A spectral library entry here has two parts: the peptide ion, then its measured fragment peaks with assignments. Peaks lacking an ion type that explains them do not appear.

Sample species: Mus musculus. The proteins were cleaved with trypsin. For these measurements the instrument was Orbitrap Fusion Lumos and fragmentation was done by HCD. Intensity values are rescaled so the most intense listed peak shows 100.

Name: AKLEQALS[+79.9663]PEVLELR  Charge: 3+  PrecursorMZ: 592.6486
530.3267		100 "y4"
629.3982		75 "y5"
288.2036		71 "y2"
271.1817		65 "y2-NH3"
175.1183		49 "y1"
758.4372		47 "y6"
559.9830		41 "prec-H3PO4^3"
417.2478		35 "y3"
200.1400		31 "b2"
462.7569		28 "y8-H3PO4^2"
1189.5706		27 "y10-NH3"
525.2833		25 "b10-H3PO4^2"
How sure: 0.99